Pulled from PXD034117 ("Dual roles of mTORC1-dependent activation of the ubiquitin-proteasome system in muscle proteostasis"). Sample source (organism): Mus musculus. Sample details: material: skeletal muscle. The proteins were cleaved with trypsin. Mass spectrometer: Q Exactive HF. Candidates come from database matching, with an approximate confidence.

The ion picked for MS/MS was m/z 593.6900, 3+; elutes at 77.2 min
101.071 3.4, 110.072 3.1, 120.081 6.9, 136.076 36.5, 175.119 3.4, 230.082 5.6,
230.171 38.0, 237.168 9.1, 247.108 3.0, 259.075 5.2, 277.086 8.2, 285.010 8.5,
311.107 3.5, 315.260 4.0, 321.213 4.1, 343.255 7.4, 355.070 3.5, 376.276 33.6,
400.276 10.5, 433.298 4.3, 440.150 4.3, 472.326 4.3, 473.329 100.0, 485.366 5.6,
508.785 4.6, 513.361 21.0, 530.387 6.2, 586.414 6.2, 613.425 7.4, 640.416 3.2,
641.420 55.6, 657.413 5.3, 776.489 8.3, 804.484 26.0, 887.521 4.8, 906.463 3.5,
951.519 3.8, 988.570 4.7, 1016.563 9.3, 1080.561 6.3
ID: [TMT6plex]-LGLQYM[Oxidation]ELIPK[TMT6plex]
Assignment confidence: 99%
Modified residues: a TMT 6/10/11-plex tag on the N-terminus, oxidation on M6 and a TMT 6/10/11-plex tag on K11
Molecular formula: C77[13C]8H141N15[15N]2O21S
Precursor error: +3.6 ppm
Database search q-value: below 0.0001
Precursor neutral mass: 1778.048 Da
Fragment annotation:
473.33: y2
641.42: b4
230.17: intact tag
136.08: immonium Y
376.28: y1
804.48: b5
513.36: b3
400.28: b2
1016.56: b7-CH4SO
237.17: y2++
776.49: a5
277.09: int(M[Oxidation]E)
343.26: b1
613.43: a4
1080.56: b7
586.41: y3
485.37: a3
259.08: int(M[Oxidation]E-H2O)
887.52: b6-CH4SO
440.15: int(YM[Oxidation]E)
315.26: a1
951.52: b6
311.11: int(YM[Oxidation])
101.07: immonium Q